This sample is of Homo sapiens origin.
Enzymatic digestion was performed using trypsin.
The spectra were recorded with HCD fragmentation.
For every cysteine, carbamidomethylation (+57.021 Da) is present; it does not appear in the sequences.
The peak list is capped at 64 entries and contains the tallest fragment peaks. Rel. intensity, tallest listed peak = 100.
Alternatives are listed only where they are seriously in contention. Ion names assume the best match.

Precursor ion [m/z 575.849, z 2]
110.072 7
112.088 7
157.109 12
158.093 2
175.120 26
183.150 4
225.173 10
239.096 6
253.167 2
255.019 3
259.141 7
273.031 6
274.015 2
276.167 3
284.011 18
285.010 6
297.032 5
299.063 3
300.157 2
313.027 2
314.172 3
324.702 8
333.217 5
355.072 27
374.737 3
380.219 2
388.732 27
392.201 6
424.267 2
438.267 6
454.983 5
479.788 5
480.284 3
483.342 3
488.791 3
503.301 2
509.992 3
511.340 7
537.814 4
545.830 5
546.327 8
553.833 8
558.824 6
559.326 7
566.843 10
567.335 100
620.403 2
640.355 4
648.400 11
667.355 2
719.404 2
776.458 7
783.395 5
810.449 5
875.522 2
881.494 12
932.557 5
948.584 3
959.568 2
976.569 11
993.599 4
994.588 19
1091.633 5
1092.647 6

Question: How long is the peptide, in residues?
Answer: 10 residues long.

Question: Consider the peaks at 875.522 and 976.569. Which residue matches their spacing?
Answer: The gap equals 101.047 and corresponds to threonine (T), which has a residue mass of 101.048.

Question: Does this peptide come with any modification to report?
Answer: No, none.

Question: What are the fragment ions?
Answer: [(175.120, "y1"), (276.167, "y2"), (503.301, "y4"), (640.355, "y5"), (810.449, "y7"), (881.494, "y8"), (994.588, "y9"), (511.340, "b5"), (648.400, "b6"), (324.702, "b6(2+)"), (776.458, "b7"), (388.732, "b7(2+)"), (875.522, "b8"), (438.267, "b8(2+)"), (976.569, "b9"), (488.791, "b9(2+)"), (157.109, "y1-H2O"), (158.093, "y1-NH3"), (259.141, "y2-NH3"), (253.167, "b2-NH3"), (380.219, "b7-NH3(2+)"), (479.788, "b9-H2O(2+)"), (480.284, "b9-NH3(2+)"), (483.342, "a5"), (620.403, "a6"), (948.584, "a9"), (566.843, "precursor-H2O(2+)"), (567.335, "precursor-NH3(2+)"), (110.072, "immonium H"), (112.088, "immonium R-NH3")]

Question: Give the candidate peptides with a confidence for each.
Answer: RLAGLHQVTR
Reliability: almost certain